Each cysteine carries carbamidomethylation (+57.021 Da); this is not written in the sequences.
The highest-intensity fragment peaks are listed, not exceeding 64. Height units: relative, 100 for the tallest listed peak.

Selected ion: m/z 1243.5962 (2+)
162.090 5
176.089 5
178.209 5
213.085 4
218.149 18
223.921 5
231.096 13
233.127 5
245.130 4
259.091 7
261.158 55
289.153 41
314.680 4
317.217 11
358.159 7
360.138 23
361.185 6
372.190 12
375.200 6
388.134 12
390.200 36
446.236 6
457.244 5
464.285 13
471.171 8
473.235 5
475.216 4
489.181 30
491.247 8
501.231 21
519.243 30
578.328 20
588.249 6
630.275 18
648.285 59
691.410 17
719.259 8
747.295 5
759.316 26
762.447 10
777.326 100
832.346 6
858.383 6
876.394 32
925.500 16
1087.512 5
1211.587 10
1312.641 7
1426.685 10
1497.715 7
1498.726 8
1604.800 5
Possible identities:
1. [Delta:H(2)C(2)]-VYTEEEVLANTGNDYALNFVAK [fairly high, 90%]
Modified residues: an acetaldehyde adduct on the N-terminus | Calculated monoisotopic mass: 2485.2013 Da | Explained intensity: 86% | Cleavages seen: 15 of 21 | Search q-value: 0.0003 | From protein: Type I phosphodiesterase/nucleotide pyrophosphatase (Fjoh_0023, A5FP14) | Position in protein: 428-449 | Taxon: Flavobacterium johnsoniae | Measured neutral mass: 2485.178 Da | Order taken from the database: V1-Y2, T11-Y15, A21-K22
Fragment ions:
int. TE-H2O 213.085
y2 218.149
int. TE 231.096
int. EE 259.091
a2 261.158
b2 289.153
y3 317.217
int. EEV 358.159
int. TEE 360.138
int. NFV 361.185
b3-H2O 372.190
int. LNF 375.200
int. EEE 388.134
b3 390.200
int. ALNF 446.236
y4 464.285
int. TEEE 489.181
a4 491.247
b4-H2O 501.231
b4 519.243
y5 578.328
b5-H2O 630.275
b5 648.285
y6 691.410
b6-H2O 759.316
y7 762.447
b6 777.326
b7-H2O 858.383
b7 876.394
y12 1312.641
y13 1426.685
y14 1497.715
y14 isotope 1498.726

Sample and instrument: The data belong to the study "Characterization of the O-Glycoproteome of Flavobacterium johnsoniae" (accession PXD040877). The origin of the sample is Flavobacterium johnsoniae UW101. Sample details: strain: UW101; material: soluble fraction; extract: SDS-PAGE gel bands, trypsin digest. The digest was prepared with trypsin. The instrument used was Orbitrap Fusion Lumos.